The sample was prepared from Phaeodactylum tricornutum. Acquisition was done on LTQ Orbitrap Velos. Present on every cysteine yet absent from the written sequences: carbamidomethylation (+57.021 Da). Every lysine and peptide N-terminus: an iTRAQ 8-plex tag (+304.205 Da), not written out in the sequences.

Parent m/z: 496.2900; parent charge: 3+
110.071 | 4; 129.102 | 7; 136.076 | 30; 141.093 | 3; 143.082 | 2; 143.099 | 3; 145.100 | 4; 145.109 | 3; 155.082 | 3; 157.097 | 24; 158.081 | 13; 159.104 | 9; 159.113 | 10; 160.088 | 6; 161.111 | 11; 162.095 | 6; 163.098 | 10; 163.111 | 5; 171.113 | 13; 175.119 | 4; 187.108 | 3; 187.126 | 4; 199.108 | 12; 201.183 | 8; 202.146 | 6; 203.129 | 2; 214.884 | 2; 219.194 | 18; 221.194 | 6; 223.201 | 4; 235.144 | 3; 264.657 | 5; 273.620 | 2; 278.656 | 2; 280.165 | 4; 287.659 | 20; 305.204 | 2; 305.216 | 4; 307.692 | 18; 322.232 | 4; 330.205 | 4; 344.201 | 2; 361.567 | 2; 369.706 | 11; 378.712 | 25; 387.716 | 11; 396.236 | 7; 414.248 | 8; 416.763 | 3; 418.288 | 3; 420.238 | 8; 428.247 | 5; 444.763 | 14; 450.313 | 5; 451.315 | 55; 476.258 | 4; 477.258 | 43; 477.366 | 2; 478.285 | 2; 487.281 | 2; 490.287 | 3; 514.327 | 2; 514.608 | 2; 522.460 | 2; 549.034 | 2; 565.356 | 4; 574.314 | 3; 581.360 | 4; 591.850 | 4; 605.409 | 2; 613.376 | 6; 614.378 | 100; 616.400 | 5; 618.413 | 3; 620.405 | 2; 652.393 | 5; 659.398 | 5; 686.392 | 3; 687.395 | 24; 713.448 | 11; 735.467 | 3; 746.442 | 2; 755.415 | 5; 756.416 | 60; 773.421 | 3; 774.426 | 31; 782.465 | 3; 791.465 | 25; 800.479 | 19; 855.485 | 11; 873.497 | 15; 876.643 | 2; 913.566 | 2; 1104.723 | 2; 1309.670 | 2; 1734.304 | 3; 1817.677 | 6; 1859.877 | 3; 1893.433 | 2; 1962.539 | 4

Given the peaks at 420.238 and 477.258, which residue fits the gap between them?
A difference of 57.020 is observed; it matches glycine (G), residue mass 57.021.

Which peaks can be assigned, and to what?
136.076 [immonium Y], 155.082 [internal GP], 159.113 [internal SV-CO], 187.108 [internal SV], 305.216 [intact tag], 307.692 [y2^2], 420.238 [b1], 451.315 [y1], 477.258 [b2], 490.287 [parent-H2O^3], 574.314 [b3], 614.378 [y2], 659.398 [a4], 687.395 [b4], 713.448 [y3], 746.442 [a5], 756.416 [b5-H2O], 774.426 [b5], 782.465 [y4-H2O], 800.479 [y4], 855.485 [b6-H2O], 873.497 [b6], 913.566 [y5]

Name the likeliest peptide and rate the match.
{"DGPLSVYK": 0.90}

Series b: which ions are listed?
b1, b2, b3, b4, b5 and b6.

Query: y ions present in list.
y1, y2, y3, y4 and y5.

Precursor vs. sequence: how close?
The deviation from the calculated m/z of 496.2957 is -11.5 ppm.

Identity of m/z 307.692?
That peak, m/z 307.692, is y2^2: the last 2 residues (YK), charge 2+.